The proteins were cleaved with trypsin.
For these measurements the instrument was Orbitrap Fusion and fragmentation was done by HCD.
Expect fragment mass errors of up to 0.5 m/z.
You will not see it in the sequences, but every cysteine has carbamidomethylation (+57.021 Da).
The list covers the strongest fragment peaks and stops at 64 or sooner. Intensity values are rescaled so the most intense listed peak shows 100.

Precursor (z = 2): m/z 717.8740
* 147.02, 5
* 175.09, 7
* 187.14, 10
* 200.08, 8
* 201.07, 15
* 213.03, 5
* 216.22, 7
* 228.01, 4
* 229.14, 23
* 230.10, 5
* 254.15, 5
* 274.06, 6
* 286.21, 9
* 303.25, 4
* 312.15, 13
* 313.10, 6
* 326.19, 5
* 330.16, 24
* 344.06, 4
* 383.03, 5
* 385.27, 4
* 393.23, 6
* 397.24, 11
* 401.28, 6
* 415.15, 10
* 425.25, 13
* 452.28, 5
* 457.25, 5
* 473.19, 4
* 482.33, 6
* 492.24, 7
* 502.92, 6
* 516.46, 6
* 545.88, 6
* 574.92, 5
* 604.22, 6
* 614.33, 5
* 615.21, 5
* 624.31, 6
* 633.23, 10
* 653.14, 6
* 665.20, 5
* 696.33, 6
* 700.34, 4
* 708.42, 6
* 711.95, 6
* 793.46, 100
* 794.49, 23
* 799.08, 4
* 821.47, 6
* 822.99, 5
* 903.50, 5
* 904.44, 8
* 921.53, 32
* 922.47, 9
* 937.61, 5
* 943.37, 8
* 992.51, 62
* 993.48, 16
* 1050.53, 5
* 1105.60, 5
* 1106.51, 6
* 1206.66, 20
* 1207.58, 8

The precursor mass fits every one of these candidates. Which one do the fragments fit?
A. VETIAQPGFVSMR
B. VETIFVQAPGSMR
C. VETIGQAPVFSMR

Answer A: VETIAQPGFVSMR. b and y ion matches: 14 for A, 8 for B and 8 for C.

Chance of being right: 99%
Labelled peaks: 175.09 -> y(1), 201.07 -> a(2), 229.14 -> b(2), 312.15 -> b(3)-H2O, 330.16 -> b(3), 393.23 -> y(3), 397.24 -> y(7)(2+), 415.15 -> a(4), 425.25 -> b(4)-H2O, 492.24 -> y(4), 614.33 -> a(6), 624.31 -> b(6)-H2O, 696.33 -> y(6), 793.46 -> y(7), 794.49 -> y(7) 13C, 903.50 -> y(8)-H2O, 904.44 -> y(8)-NH3, 921.53 -> y(8), 922.47 -> y(8) 13C, 943.37 -> b(9), 992.51 -> y(9), 993.48 -> y(9) 13C, 1105.60 -> y(10), 1206.66 -> y(11), 1207.58 -> y(11) 13C